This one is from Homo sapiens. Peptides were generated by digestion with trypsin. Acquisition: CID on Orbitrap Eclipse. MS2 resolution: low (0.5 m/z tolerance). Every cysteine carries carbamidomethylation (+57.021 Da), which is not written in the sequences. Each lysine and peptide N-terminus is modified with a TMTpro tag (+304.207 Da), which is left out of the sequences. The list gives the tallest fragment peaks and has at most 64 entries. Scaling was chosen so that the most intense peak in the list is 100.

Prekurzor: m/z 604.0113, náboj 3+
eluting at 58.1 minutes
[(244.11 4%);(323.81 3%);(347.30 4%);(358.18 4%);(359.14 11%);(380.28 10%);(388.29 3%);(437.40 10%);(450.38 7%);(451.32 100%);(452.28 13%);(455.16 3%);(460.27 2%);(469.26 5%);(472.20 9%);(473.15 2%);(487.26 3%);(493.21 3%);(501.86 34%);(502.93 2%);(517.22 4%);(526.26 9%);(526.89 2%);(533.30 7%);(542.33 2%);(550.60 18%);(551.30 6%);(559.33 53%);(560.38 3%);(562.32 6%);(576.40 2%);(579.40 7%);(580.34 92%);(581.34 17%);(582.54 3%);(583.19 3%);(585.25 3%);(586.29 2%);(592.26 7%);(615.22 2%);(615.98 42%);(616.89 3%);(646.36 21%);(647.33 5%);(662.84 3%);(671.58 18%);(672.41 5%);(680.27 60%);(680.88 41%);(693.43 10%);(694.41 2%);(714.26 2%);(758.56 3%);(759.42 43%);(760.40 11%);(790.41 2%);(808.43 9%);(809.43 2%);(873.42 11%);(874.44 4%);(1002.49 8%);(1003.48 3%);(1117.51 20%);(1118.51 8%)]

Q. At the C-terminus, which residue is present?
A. Residue: lysine (K).

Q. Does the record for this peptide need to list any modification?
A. No, none.

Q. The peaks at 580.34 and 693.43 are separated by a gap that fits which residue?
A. The interval measures 113.09 and matches leucine or isoleucine (L/I), residue mass 113.08.

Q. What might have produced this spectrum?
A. NNLLNEDLEK
Certainty: 99%

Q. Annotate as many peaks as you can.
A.
ion	m/z
y1	451.32
y2	580.34
b9++	680.27
b7++	559.33
b4	759.42
b8++	615.98
b6++	501.86
b3	646.36
b7	1117.51
b9-H2O++	671.58
y2 13C	581.34
y1 13C	452.28
b4 13C	760.40
b5	873.42
b5++	437.40
y3	693.43
b4++	380.28
y6++	526.26
y4	808.43
b6	1002.49
b7 13C	1118.51
b2	533.30
y2-H2O	562.32
b3 13C	647.33
y5++	469.26
b5 13C	874.44
y3++	347.30
b6 13C	1003.48
y4 13C	809.43
y3 13C	694.41
y4-H2O	790.41
y5-H2O++	460.27